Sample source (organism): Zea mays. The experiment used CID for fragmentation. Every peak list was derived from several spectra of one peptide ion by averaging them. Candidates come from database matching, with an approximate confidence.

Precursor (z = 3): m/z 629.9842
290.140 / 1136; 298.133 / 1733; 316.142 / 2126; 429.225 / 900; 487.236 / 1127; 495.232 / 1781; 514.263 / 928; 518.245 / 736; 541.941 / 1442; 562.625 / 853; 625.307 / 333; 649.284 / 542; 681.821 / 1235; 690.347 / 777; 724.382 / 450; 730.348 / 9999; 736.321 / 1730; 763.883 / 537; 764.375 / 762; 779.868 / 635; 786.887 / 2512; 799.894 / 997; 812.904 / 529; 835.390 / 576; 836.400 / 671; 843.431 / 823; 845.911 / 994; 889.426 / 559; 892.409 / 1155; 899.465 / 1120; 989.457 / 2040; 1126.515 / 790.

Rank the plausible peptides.
DSILPHVHPGVSMIDDR (secure)

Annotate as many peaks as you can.
290.140 = y2 +DR, 518.245 = y4 +ID, 649.284 = y5 +M, 736.321 = y6 +S, 835.390 = y7 +V, 892.409 = y8 +G, 989.457 = y9 +P, 495.232 = y9(2+), 1126.515 = y10 +H, 681.821 = y12(2+) +HV, 730.348 = y13(2+) +P, 786.887 = y14(2+) +L, 843.431 = y15(2+) +I, 562.625 = y15(3+), 316.142 = b3 +DSI, 429.225 = b4 +L, 899.465 = b8, 799.894 = b15(2+), 298.133 = b3-18, 625.307 = internal-PHVHPG